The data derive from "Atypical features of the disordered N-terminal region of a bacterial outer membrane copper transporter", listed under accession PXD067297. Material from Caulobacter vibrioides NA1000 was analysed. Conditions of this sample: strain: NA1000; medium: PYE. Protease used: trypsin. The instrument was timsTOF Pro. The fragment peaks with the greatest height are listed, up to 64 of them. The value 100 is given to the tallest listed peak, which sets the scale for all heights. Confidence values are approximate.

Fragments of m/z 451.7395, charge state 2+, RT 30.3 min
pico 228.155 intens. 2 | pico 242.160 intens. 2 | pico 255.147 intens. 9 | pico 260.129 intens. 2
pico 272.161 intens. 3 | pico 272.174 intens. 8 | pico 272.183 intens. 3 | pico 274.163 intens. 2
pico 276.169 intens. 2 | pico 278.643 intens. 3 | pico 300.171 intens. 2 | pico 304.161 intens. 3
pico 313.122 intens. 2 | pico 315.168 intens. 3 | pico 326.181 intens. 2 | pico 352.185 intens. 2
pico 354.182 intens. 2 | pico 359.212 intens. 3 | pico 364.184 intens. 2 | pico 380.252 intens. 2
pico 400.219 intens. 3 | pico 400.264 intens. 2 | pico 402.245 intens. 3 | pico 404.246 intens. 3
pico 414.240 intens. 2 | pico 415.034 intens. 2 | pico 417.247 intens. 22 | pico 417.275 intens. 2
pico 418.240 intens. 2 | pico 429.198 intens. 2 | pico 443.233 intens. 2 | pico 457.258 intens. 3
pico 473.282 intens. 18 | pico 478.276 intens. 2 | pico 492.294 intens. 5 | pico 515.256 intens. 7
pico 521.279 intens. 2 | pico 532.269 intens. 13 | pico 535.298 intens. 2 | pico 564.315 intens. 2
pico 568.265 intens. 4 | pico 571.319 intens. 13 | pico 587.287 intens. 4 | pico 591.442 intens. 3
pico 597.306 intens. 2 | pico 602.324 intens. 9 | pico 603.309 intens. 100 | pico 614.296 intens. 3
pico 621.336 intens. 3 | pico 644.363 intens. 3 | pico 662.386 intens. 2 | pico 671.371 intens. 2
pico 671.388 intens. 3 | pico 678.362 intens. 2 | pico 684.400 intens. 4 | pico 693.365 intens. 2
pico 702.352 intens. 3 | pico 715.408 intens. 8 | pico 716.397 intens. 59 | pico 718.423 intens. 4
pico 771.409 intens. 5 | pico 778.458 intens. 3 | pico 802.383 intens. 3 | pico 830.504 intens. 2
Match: WIADIER (99%)
Formula: C41H63N11O12
Species: Caulobacter vibrioides
Residues the ladder does not order: E6-R7
Marked peaks: 304.16: y2, 417.25: y3, 532.27: y4, 603.31: y5, 716.40: y6, 300.17: b2, 400.22: y3-NH3, 272.17: a2, 443.23: parent-NH3++, 429.20: int(ADIE)
Probably co-isolated: ALIEALNR (2+), giving 402.25: y3, 473.28: y4, 602.32: y5, 715.41: y6